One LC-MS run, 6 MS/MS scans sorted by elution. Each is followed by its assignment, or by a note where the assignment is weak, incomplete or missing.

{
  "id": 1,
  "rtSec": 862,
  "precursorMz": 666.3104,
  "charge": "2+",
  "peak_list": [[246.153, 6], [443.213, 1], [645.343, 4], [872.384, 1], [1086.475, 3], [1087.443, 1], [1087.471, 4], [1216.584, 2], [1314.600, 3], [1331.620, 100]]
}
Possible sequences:
1. DVVEEDRQDAR | fairly confident
Bond coverage: 4 of 10 | Protein: Acetyltransferase (CCNA_00120, A0A0H3C608) | Taxon: Caulobacter vibrioides
Ion assignments: y2 +AR 246.153; y5 +RQD 645.343; y10 1216.584; b4 443.213; b9 1086.475; y7-NH3 872.384; prec 1331.620; b9+i 1087.471

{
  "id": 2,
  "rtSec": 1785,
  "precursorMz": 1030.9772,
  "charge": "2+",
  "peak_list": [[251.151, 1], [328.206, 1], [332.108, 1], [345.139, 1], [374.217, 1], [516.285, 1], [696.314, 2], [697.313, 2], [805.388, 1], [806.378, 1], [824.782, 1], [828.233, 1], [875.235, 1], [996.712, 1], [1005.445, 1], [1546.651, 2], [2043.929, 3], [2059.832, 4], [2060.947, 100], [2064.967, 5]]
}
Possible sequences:
1. LHGEMQINGEFSSDAAAAGR | fairly confident
Bond coverage: 5 of 19 | Protein: Aminopeptidase N (pepN, P37893) | Taxon: Caulobacter vibrioides
Ion assignments: y4 374.217; y6 +AA 516.285; y9 +SSD 805.388; b2 +LH 251.151; b6 696.314; prec 2060.947

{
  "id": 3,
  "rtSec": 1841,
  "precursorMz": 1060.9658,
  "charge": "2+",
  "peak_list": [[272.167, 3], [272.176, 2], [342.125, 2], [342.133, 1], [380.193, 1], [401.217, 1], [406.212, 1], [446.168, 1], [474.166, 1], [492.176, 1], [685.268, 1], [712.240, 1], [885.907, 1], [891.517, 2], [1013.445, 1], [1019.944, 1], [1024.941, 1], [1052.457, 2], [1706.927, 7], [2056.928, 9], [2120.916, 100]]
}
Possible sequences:
1. M(ox)DASAEQTDAHSFEALEPR | tentative
Ion assignments: y2 +PR 272.176; y3 +E 401.217; b5 492.176; y16-NH3(2+) 885.907; b5-H2O 474.166; prec-NH3(2+) 1052.457; prec 2120.916

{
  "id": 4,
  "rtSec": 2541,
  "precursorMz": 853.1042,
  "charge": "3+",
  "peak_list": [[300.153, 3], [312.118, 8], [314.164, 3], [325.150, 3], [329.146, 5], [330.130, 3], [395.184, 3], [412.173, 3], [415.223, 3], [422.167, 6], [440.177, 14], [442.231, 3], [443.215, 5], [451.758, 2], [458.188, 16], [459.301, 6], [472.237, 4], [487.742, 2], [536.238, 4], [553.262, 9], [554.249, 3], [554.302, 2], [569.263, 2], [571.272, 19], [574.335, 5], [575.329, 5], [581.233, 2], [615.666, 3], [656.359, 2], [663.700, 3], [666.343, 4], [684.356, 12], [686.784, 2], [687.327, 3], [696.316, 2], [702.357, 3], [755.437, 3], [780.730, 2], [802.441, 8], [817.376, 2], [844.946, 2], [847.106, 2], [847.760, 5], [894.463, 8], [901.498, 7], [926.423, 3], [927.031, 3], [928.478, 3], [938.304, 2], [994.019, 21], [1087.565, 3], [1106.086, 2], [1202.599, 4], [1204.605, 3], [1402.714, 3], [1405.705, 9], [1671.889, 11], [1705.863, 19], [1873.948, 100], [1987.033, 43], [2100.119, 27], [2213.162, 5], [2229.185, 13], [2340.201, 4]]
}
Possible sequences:
1. EAEQLISDGLVSIDGEVVEDVGRK | confident
Bond coverage: 11 of 23 | Protein: Dual-specificity RNA pseudouridine synthase RluF (CCNA_00898, A0A0H3C4W2) | Taxon: Caulobacter vibrioides
Ion assignments: y4 459.301; y5 +D 574.335; y7 +VE 802.441; y10 +GEV 1087.565; y11 +D 1202.599; y13 +SI 1402.714; y16 +GLV 1671.889; y18 +SD 1873.948; y19 +I 1987.033; y19(2+) 994.019; y20 +L 2100.119; b3 +EAE 330.130; b4 +Q 458.188; b5 +L 571.272; b6 +I 684.356; y18-H2O(2+) 928.478; y21-NH3(2+) 1106.086; y22-NH3 2340.201; b3-H2O 312.118; b4-H2O 440.177; b5-H2O 553.262; b5-NH3 554.249; b6-H2O 666.343; a6 656.359; prec-H2O(3+) 847.106; int AEQ 329.146; int AEQL 442.231; int VVED 443.215

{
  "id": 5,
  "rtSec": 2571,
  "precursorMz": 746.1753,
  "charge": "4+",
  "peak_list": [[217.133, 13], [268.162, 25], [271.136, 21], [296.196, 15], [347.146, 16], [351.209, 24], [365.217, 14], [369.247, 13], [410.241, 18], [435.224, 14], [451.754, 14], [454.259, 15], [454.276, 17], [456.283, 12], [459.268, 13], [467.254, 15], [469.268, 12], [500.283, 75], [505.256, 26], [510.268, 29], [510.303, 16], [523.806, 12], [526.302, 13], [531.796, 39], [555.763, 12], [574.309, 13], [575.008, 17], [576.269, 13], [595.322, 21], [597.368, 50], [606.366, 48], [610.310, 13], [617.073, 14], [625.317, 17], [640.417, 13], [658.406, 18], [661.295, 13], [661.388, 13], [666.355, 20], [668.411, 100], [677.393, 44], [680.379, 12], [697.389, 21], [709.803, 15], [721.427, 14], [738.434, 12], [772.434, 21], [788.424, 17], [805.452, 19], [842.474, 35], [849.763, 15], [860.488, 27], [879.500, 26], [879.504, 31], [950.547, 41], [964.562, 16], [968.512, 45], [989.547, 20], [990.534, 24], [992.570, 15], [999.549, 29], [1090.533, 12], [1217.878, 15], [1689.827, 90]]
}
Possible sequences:
1. KAVAAGVAPNALAQPVAKPVEPPFAAILDR | fairly confident
Bond coverage: 9 of 29 | Protein: histidine kinase (phoR, A0A0H3C6G0) | Taxon: Caulobacter vibrioides
Ion assignments: y7 805.452; y8(2+) +P 451.754; y9 +P 999.549; y9(2+) 500.283; y16(2+) 860.488; b7 597.368; b8 +A 668.411; b10 +PN 879.504; b11 +A 950.547; b15(2+) 680.379; y7-NH3 788.424; b11-NH3(2+) 467.254; b12-NH3(2+) 523.806; int VAP 268.162; int AAIL 369.247; int LAQP 410.241

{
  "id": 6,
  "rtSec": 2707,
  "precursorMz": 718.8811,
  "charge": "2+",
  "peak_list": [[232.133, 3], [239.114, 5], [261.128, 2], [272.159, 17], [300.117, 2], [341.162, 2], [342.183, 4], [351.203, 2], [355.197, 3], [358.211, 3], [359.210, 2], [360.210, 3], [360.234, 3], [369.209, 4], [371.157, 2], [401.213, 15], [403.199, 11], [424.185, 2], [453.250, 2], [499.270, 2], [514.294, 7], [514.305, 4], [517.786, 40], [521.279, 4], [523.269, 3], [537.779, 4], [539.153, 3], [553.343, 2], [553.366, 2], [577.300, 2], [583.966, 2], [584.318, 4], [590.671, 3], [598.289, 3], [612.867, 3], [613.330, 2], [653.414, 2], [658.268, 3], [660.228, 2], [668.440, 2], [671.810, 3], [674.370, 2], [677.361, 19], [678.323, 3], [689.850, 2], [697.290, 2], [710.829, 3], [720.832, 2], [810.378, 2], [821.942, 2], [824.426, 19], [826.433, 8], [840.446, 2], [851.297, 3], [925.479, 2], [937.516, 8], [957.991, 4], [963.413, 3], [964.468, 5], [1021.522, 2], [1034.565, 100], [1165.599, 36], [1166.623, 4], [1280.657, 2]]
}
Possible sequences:
1. SAIMPIFYIPER | confident
Bond coverage: 7 of 11 | Protein: Xylose isomerase family protein (CCNA_01701, A0A0H3C817) | Taxon: Caulobacter vibrioides
Ion assignments: y3 +PER 401.213; y4 +I 514.294; y5 +Y 677.361; y6 +F 824.426; y7 +I 937.516; y8 +P 1034.565; y8(2+) 517.786; y9 +M 1165.599; b3 +SAI 272.159; b4 +M 403.199; b6 +PI 613.330; int IMP 342.183; int PIF 358.211

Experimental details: Taxonomy: Caulobacter vibrioides NA1000. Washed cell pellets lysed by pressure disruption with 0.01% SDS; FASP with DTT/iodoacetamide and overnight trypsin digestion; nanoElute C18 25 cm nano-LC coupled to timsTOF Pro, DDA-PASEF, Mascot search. Experimental condition: strain: NA1000; material: whole cells. Protein digestion was performed with trypsin. Measured on timsTOF Pro.